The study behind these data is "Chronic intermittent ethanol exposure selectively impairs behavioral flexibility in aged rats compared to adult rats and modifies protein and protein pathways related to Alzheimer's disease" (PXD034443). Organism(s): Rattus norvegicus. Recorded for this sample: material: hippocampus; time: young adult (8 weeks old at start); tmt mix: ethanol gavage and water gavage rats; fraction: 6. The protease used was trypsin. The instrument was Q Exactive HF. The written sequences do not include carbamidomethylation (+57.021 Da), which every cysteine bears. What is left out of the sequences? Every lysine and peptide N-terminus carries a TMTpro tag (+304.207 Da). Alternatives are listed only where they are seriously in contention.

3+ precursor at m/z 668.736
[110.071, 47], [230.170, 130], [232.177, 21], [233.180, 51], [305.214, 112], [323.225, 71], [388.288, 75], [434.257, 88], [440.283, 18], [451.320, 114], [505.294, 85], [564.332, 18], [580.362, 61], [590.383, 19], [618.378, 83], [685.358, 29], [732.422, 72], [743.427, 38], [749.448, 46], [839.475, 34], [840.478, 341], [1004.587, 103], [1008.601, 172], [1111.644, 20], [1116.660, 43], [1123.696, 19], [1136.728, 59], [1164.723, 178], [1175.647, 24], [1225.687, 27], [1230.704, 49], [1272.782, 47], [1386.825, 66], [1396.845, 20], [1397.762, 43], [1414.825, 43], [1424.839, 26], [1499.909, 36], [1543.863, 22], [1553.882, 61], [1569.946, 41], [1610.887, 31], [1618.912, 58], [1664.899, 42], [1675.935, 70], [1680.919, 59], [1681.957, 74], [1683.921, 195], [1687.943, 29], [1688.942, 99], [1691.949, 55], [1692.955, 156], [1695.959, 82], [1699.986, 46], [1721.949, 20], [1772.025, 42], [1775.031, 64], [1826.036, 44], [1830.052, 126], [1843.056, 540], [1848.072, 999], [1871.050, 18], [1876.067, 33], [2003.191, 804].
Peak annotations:
451.320: y1+ +K
580.362: y2+ +E
743.427: y3+ +Y
840.478: y4+ +P
1272.782: y5+ +K
1386.825: y6+ +N
1499.909: y7+ +I
434.257: b1+ +E
505.294: b2+ +A
618.378: b3+ +I
732.422: b4+ +N
1164.723: b5+ +K
1424.839: b7+ +PY
1553.882: b8+ +E
590.383: a3+
1136.728: a5+
1396.845: a7+
305.214: intact tag
First choice: EAINKPYEK (very high, 99%)
Modifications: only the fixed ones
Formula: C73[13C]21H153N15[15N]6O25
Share of listed intensity explained: 24%
Backbone bonds with an ion: 8 of 8
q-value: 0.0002
From protein: Krev interaction trapped protein 1 (Krit1, A6K277)
Residues: 413-421
Taxon: Rattus norvegicus